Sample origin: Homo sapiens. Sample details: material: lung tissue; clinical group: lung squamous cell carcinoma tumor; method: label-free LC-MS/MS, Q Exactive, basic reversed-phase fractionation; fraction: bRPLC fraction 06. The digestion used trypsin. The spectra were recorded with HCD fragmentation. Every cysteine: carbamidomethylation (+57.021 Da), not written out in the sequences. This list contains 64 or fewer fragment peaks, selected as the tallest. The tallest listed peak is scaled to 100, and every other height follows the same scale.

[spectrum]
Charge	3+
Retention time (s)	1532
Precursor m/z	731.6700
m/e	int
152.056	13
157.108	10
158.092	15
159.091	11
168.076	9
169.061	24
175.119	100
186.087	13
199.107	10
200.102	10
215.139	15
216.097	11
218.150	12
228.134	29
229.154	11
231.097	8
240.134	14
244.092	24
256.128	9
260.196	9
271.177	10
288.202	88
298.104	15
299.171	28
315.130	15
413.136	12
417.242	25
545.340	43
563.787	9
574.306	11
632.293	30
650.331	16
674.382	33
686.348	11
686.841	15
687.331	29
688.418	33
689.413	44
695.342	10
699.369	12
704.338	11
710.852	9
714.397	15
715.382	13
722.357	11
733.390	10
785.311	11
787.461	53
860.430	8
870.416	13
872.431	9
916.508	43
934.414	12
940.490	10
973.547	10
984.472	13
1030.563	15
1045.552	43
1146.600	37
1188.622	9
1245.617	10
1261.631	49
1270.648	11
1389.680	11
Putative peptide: QGEDNSTAQDTEELEKEIR with an M+1 precursor, probability 90%
Modifications: none
Theoretical neutral mass: 2190.9877 Da
Intensity explained: 56%
Bonds covered: 13 of 18
From protein: Protein LYRIC (MTDH, Q86UE4)
Location: 452-470
Organism: Homo sapiens
Observed mass: 2191.988 Da (M+1 peak)
Fragment assignments: 175.119 is y1 +R; 288.202 is y2 +I; 417.242 is y3 +E; 545.340 is y4 +K; 674.382 is y5 +E; 787.461 is y6 +L; 916.508 is y7 +E; 1045.552 is y8 +E; 1146.600 is y9 +T; 1261.631 is y10 +D; 1389.680 is y11 +Q; 695.342 is y11 2+; 186.087 is b2 +QG; 315.130 is b3 +E; 157.108 is y1-H2O; 271.177 is y2-NH3; 722.357 is y12-NH3 2+; 168.076 is b2-H2O; 169.061 is b2-NH3; 298.104 is b3-NH3; 785.311 is b8-H2O; 158.092 is a2; 200.102 is internal AQ; 216.097 is internal QD-CO; 231.097 is internal TE; 244.092 is internal QD